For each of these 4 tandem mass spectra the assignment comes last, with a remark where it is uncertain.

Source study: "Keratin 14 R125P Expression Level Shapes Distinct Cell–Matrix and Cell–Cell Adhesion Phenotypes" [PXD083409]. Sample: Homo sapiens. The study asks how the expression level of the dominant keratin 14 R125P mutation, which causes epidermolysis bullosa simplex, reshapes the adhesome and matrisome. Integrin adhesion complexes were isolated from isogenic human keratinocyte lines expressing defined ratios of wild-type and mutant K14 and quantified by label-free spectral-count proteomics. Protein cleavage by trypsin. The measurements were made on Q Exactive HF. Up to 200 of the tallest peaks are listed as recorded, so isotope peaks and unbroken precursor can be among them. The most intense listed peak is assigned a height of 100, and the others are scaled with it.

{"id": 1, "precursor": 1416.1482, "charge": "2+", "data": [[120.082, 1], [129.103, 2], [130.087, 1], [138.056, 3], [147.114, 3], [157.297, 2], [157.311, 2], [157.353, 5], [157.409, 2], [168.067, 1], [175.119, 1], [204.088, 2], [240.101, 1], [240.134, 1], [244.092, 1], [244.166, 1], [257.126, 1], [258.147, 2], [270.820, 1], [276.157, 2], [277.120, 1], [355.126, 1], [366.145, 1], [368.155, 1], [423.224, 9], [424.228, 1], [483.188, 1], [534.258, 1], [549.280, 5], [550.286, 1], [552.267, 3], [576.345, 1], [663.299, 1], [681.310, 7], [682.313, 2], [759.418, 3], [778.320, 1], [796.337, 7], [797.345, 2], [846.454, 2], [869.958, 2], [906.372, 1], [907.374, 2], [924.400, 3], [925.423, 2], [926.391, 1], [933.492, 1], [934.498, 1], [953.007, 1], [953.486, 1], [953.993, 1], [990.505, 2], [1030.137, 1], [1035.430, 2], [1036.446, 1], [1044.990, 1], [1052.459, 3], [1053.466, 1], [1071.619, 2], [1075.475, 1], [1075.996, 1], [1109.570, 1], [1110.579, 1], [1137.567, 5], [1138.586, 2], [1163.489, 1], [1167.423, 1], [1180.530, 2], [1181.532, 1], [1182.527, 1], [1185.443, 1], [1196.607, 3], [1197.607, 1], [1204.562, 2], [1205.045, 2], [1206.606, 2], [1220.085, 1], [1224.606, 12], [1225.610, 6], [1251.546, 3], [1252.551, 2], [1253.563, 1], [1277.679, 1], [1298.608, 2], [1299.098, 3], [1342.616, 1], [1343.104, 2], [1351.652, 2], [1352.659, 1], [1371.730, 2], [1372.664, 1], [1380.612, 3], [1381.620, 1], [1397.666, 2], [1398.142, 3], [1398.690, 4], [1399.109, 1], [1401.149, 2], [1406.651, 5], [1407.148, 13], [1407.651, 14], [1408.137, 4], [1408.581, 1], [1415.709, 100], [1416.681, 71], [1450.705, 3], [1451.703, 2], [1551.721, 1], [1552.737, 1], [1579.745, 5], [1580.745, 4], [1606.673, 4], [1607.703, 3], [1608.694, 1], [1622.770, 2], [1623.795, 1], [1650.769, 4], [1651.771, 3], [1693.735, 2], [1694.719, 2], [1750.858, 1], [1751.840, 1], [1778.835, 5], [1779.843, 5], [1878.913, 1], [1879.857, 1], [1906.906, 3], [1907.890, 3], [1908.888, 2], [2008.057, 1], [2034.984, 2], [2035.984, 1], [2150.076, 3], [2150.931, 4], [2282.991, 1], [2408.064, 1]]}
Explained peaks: 120.082 is immonium F, 129.103 is y1-H2O, 130.087 is y1-NH3, 147.114 is y1, 244.092 is int. QD, 257.126 is int. QQ, 258.147 is y2-H2O, 276.157 is y2, 277.120 is int. EF, 423.224 is y3, 424.228 is y3 M+1, 534.258 is y4-H2O, 549.280 is b5, 550.286 is b5 M+1, 552.267 is y4, 663.299 is y5-H2O, 681.310 is y5, 682.313 is y5 M+1, 759.418 is b7, 778.320 is y6-H2O, 796.337 is y6, 797.345 is y6 M+1, 846.454 is b8, 906.372 is y7-H2O, 907.374 is y7-NH3, 924.400 is y7, 933.492 is b9, 934.498 is b9 M+1, 990.505 is b10, 1035.430 is y8-NH3, 1036.446 is y18++, 1052.459 is y8, 1053.466 is y8 M+1, 1075.475 is b20++, 1137.567 is b11, 1163.489 is y9-NH3, 1180.530 is y9, 1181.532 is y9 M+1, 1182.527 is y9 M+2, 1196.607 is a12, 1197.607 is a12 M+1, 1204.562 is b22++, 1206.606 is b12-H2O, 1224.606 is b12, 1225.610 is b12 M+1, 1251.546 is y10, 1252.551 is y10 M+1, 1253.563 is y10 M+2, 1298.608 is y23++, 1342.616 is b24++, 1380.612 is y11, 1381.620 is y11 M+1, 1406.651 is precursor-H2O++, 1407.148 is precursor-NH3++, 1407.651 is precursor-NH3++ M+1, 1450.705 is b14, 1451.703 is b14 M+1, 1579.745 is b15, 1580.745 is b15 M+1, 1606.673 is y13, 1650.769 is b16, 1651.771 is b16 M+1, 1693.735 is y14, 1750.858 is a17, 1778.835 is b17, 1779.843 is b17 M+1, 1878.913 is a18, 1906.906 is b18, 2034.984 is b19, 2035.984 is b19 M+1, 2408.064 is b22
ID: SFGTRPLSSGFSPEEAQQQDEEFEK via the M+1 peak
Est. probability: 0.99
Bond coverage: 19 of 24; Taxon: Homo sapiens

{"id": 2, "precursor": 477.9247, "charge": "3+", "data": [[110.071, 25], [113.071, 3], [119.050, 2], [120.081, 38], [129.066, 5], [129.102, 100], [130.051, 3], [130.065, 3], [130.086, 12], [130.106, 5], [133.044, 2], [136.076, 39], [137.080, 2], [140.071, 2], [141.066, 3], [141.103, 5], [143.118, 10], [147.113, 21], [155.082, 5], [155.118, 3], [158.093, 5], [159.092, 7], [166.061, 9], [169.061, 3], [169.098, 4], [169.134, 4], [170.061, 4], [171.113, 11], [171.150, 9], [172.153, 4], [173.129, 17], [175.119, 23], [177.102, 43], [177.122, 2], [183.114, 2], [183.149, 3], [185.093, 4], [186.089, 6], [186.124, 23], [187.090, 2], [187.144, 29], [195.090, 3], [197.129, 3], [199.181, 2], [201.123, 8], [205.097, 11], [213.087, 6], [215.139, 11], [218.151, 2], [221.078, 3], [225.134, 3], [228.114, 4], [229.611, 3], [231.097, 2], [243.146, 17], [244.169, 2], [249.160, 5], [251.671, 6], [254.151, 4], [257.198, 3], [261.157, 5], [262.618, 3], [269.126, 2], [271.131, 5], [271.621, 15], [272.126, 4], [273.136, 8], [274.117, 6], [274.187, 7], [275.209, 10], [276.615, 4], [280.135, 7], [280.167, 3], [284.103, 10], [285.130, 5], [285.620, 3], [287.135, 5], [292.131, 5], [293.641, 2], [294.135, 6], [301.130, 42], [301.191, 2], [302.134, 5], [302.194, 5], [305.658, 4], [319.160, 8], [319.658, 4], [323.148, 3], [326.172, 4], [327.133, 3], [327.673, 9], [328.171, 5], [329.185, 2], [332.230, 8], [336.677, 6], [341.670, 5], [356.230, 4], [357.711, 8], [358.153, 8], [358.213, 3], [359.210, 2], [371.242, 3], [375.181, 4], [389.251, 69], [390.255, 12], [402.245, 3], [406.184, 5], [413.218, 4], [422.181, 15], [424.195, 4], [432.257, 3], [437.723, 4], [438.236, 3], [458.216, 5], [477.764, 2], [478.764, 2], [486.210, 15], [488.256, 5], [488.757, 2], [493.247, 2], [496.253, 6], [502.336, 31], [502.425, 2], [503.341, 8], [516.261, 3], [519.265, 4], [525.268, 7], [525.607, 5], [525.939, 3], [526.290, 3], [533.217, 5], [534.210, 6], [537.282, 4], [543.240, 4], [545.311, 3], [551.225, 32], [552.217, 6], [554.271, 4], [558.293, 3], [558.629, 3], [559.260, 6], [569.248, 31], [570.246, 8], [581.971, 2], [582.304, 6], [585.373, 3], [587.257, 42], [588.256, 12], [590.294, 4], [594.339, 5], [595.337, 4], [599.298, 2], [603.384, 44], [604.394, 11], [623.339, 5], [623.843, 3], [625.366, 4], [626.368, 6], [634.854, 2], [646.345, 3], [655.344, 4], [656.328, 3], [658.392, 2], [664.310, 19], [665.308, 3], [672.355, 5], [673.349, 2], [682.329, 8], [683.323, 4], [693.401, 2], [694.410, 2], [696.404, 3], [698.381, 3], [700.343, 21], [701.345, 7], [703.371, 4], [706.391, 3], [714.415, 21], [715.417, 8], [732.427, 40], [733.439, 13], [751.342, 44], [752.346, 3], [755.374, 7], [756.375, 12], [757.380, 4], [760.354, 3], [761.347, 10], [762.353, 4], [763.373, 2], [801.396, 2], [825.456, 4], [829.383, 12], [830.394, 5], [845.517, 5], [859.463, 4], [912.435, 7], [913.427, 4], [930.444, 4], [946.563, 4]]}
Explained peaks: 110.071 is immonium H, 129.102 is y1-H2O, 130.086 is y1-NH3, 136.076 is immonium Y, 137.080 is immonium Y M+1, 143.118 is int. LG-CO, 147.113 is y1, 158.093 is int. GQ-CO, 171.113 is int. LG, 186.089 is int. GQ, 186.124 is int. GK, 187.144 is int. TL-CO, 195.090 is int. HG, 197.129 is int. TL-H2O, 213.087 is int. ET-H2O, 215.139 is int. TL, 231.097 is int. ET, 243.146 is int. GGK, 251.671 is y5++, 257.198 is y2-H2O, 269.126 is int. GQT-H2O, 273.136 is a2, 275.209 is y2, 285.130 is b5-H2O++, 285.620 is b5-NH3++, 287.135 is int. GQT, 294.135 is b5++, 301.130 is b2, 302.134 is b2 M+1, 302.194 is y6++, 323.148 is int. HGQ, 329.185 is int. TLGG, 332.230 is y3, 341.670 is b6-H2O++, 356.230 is int. LGGK, 357.711 is y7-H2O++, 358.153 is b3, 358.213 is y7-H2O++ M+1, 371.242 is y4-H2O, 389.251 is y4, 390.255 is y4 M+1, 424.195 is int. HGQT, 458.216 is a4, 486.210 is b4, 502.336 is y5, 503.341 is y5 M+1, 559.260 is a5, 569.248 is b5-H2O, 570.246 is b5-H2O M+1, 585.373 is y6-H2O, 587.257 is b5, 588.256 is b5 M+1, 603.384 is y6, 634.854 is y12++, 682.329 is b6-H2O, 683.323 is b6-NH3, 700.343 is b6, 701.345 is b6 M+1, 714.415 is y7-H2O, 715.417 is y7-H2O M+1, 732.427 is y7, 801.396 is a7, 829.383 is b7, 830.394 is b7 M+1, 845.517 is y8, 912.435 is b8-H2O, 930.444 is b8, 946.563 is y9
ID: YHGQTLETLGGKK
Est. probability: 0.99
Mass error: +0.3 ppm; Bond coverage: 12 of 12; Taxon: Homo sapiens

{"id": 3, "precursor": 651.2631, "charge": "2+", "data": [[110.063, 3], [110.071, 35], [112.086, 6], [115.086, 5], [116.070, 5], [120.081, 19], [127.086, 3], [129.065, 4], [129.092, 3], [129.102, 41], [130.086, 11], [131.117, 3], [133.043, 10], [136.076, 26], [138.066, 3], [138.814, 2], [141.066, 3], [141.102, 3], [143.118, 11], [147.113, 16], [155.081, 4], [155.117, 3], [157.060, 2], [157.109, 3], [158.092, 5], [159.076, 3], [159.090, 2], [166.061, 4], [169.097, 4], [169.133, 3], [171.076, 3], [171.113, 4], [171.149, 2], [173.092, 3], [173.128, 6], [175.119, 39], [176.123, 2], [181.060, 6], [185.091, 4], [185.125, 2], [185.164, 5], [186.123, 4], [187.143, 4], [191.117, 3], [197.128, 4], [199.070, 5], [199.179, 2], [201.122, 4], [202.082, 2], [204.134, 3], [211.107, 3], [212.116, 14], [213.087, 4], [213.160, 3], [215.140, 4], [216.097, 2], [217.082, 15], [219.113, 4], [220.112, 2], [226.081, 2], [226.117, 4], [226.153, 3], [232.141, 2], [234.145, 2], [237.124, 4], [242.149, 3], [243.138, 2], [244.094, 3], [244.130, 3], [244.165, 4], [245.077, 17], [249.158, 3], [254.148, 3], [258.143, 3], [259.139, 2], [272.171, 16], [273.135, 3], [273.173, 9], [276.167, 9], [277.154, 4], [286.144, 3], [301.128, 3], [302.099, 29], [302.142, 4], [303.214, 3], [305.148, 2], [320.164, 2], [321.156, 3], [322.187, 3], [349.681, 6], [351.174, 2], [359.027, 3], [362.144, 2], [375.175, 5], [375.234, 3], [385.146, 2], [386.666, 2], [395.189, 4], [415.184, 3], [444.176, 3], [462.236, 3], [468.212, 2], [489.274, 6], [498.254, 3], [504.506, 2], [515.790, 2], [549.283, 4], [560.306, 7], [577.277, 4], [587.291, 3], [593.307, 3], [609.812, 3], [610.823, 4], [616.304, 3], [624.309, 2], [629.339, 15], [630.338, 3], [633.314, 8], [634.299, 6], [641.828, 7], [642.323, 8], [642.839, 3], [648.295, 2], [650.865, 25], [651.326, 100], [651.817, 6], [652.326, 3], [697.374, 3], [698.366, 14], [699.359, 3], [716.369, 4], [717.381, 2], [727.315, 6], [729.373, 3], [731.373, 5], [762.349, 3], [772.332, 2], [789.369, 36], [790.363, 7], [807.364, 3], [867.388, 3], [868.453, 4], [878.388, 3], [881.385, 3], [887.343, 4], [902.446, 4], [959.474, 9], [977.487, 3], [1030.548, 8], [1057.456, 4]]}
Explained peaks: 112.086 is immonium R-NH3, 133.043 is immonium C(cam), 157.109 is y1-H2O, 158.092 is y1-NH3, 175.119 is y1, 176.123 is y1 M+1, 217.082 is a2, 245.077 is b2, 259.139 is y2-NH3, 276.167 is y2, 302.099 is b3, 375.234 is y3, 395.189 is y7-H3PO4++, 415.184 is b4, 444.176 is y7++, 489.274 is y4, 629.339 is y6-H3PO4, 630.338 is y6-H3PO4 M+1, 727.315 is y6, 789.369 is y7-H3PO4, 887.343 is y7, 902.446 is y8-H3PO4, 959.474 is y9-H3PO4, 1057.456 is y9
ID: DEGLC[+57.0215]S[+79.9663]ANVTR
Est. probability: 0.99
Mass error: -0.2 ppm; Bond coverage: 8 of 10; Taxon: Homo sapiens

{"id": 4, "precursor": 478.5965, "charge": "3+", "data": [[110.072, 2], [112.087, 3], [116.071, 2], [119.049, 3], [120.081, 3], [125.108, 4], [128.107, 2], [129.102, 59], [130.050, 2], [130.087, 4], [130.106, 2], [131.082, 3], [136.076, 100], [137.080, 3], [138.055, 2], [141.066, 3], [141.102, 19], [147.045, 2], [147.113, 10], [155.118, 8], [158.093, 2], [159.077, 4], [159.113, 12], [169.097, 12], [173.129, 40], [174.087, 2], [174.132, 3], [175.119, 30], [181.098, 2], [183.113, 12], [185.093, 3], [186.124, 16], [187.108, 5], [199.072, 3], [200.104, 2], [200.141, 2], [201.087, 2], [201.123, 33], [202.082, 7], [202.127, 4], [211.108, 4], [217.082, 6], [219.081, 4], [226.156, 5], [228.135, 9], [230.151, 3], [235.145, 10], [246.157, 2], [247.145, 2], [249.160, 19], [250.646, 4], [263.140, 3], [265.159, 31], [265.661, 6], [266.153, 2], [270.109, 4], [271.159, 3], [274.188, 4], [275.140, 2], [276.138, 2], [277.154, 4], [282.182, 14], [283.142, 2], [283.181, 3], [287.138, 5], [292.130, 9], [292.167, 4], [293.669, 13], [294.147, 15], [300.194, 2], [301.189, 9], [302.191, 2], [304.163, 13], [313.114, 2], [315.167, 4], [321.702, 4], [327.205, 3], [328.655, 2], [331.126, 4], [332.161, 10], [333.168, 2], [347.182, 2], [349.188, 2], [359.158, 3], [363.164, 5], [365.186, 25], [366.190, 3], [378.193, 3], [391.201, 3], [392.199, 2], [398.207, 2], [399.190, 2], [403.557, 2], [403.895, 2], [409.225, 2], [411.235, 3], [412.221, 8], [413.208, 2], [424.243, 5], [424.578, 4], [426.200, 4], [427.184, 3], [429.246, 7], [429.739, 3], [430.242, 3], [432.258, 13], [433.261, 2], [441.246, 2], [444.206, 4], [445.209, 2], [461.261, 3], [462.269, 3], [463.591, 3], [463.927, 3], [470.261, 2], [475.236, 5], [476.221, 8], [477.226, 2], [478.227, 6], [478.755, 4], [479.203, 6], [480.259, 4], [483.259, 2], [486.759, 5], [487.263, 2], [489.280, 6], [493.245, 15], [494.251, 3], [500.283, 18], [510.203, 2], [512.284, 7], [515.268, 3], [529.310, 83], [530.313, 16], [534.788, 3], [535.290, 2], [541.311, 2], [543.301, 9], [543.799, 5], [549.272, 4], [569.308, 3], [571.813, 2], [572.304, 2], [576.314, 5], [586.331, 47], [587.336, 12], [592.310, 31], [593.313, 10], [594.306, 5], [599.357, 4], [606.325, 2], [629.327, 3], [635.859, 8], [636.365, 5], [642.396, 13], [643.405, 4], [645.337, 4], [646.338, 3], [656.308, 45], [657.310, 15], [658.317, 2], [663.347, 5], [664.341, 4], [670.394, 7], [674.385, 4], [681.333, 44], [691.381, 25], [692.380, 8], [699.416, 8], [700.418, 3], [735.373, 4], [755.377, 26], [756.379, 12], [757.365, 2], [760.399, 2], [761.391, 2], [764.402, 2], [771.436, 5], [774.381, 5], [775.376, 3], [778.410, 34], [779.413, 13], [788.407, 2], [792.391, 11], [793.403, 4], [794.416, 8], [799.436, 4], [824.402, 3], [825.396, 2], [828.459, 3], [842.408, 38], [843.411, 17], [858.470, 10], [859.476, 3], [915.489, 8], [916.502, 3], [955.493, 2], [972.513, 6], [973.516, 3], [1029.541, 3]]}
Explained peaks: 112.087 is immonium R-NH3, 136.076 is immonium Y, 137.080 is immonium Y M+1, 158.093 is y1-NH3, 175.119 is y1, 265.159 is y4++, 265.661 is y4++ M+1, 287.138 is y2-NH3, 304.163 is y2, 313.114 is int. NSE-H2O, 315.167 is int. LNS, 321.702 is y5++, 331.126 is int. NSE, 332.161 is b2-NH3, 349.188 is b2, 424.243 is y10+++, 424.578 is y10+++ M+1, 429.739 is y7++, 430.242 is y7++ M+1, 432.258 is y3, 433.261 is y3 M+1, 462.269 is b3, 486.759 is y8++, 487.263 is y8++ M+1, 500.283 is int. K[+57.0215]LNS, 512.284 is y4-NH3, 529.310 is y4, 530.313 is y4 M+1, 534.788 is y9-NH3++, 535.290 is y9-NH3++ M+1, 543.301 is y9++, 543.799 is y9++ M+1, 576.314 is b4, 635.859 is y10++, 636.365 is y10++ M+1, 642.396 is y5, 643.405 is y5 M+1, 645.337 is b5-H2O, 646.338 is b5-H2O M+1, 663.347 is b5, 771.436 is y6, 774.381 is b6-H2O, 792.391 is b6, 858.470 is y7, 859.476 is y7 M+1, 955.493 is y8-NH3, 972.513 is y8, 973.516 is y8 M+1
ID: YK[+57.0215]LNSELPKER
Est. probability: 0.75